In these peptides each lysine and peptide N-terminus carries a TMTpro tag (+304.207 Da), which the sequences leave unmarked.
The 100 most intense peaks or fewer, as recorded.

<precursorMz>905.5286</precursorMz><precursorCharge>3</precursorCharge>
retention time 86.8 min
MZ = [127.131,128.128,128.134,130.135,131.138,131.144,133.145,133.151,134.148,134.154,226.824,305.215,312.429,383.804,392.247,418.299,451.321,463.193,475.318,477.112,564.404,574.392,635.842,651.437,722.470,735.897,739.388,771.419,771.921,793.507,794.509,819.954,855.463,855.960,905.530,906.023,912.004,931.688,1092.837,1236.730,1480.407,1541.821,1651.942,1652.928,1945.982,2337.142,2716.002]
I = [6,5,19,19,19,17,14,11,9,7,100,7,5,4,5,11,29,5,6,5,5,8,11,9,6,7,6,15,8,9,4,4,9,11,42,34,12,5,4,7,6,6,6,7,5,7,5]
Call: SRPYLFSN[Deamidated]SLAPAIVAASIK
Reliability: likely
Also possible: SRPYLFSN[Deamidated]SLAPAIVAASLK (unlikely)
Leucine and isoleucine cannot be told apart here.
Neutral mass: 2713.564 Da
Assigned peaks (best match):
  127.131 tag reporter
  128.128 tag reporter
  128.134 tag reporter
  130.135 tag reporter
  131.138 tag reporter
  131.144 tag reporter
  133.145 tag reporter
  133.151 tag reporter
  134.148 tag reporter
  134.154 tag reporter
  305.215 cleaved tag
  392.247 b1
  451.321 y1
  564.404 y2
  635.842 b8^2
  651.437 y3
  722.470 y4
  735.897 b10^2
  771.419 b11^2
  771.921 b11^2 13C
  793.507 y5
  794.509 y5 13C
  819.954 b12^2
  855.463 b13^2
  855.960 b13^2 13C
  905.530 precursor^3
  912.004 b14^2
  1541.821 b11

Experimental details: Protease: trypsin. The instrument was Orbitrap Fusion Lumos.